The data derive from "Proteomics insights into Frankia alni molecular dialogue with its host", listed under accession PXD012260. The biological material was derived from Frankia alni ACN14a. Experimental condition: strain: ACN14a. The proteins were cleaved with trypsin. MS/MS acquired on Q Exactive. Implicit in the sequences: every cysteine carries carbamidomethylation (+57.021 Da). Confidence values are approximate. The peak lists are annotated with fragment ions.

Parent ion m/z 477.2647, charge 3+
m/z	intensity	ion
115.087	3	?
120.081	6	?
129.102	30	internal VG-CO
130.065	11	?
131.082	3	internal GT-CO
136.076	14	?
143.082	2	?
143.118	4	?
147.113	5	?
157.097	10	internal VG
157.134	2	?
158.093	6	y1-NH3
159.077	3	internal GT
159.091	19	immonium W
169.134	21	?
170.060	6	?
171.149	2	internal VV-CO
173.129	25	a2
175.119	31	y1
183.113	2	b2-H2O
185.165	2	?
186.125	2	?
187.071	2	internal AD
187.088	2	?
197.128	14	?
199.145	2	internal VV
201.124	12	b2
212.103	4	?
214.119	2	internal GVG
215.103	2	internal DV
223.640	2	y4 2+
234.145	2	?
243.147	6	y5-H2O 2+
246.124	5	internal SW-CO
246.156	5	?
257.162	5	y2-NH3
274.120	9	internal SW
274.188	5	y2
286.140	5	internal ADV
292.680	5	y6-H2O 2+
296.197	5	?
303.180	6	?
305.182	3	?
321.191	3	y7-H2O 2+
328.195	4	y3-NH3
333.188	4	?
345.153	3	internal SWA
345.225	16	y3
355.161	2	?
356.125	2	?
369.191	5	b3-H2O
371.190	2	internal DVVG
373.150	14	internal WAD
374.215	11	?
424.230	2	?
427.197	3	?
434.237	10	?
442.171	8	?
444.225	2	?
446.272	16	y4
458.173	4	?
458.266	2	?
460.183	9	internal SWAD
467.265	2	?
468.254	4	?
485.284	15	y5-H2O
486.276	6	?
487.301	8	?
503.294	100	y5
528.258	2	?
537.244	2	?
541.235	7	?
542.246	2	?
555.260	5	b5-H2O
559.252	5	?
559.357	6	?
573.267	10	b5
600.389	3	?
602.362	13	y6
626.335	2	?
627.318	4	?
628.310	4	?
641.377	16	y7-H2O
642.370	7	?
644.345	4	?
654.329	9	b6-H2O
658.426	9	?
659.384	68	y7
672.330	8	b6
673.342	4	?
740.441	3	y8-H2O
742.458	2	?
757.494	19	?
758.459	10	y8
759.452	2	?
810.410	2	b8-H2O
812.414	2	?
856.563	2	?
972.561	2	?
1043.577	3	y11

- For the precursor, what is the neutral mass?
  M = (m/z − 1.00728) × 3 = 1428.772 Da.

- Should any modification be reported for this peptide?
  No modifications to list.

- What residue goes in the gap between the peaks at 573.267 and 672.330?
  The peaks are 99.063 apart, matching valine (V) with residue mass 99.068.

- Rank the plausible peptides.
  {"LSWADVVGVGTAVR": 0.99}

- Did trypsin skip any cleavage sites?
  Missed sites: 0.

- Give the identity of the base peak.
  Identity of m/z 503.294: y5 - the last 5 residues (GTAVR), charge 1+.

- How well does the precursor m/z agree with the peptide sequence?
  The computed m/z is 477.2648; the error is therefore -0.2 ppm.

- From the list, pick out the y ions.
  y1, y2, y3, y4, y5, y6, y7, y8 and y11.